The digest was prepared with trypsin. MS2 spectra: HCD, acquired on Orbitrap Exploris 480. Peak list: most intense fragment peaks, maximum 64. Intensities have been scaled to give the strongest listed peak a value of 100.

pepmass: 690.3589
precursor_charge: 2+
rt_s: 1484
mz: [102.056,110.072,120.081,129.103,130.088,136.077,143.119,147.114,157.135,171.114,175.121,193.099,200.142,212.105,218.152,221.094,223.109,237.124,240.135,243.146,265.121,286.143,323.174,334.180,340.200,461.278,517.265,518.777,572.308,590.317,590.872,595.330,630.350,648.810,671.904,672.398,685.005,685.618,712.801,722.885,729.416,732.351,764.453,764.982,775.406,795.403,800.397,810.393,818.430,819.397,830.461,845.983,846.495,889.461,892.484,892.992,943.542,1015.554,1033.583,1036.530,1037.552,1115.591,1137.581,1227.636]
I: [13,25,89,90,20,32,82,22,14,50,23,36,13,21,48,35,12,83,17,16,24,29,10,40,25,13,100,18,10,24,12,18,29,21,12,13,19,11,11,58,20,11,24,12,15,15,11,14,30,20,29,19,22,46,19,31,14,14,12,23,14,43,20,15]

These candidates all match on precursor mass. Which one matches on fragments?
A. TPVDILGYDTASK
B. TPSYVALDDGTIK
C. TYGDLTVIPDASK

C; TYGDLTVIPDASK. Count of matched b and y ions: 1 for A, 2 for B and 8 for C.

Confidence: very strong
Assignments: [(517.265, "y5"), (129.103, "y1-18"), (237.124, "a2"), (1115.591, "y11"), (136.077, "immonium Y"), (830.461, "y8"), (286.143, "int GDL"), (630.350, "y6"), (265.121, "b2"), (147.114, "y1"), (729.416, "y7"), (130.088, "y1-17"), (943.542, "y9"), (732.351, "b7-18")]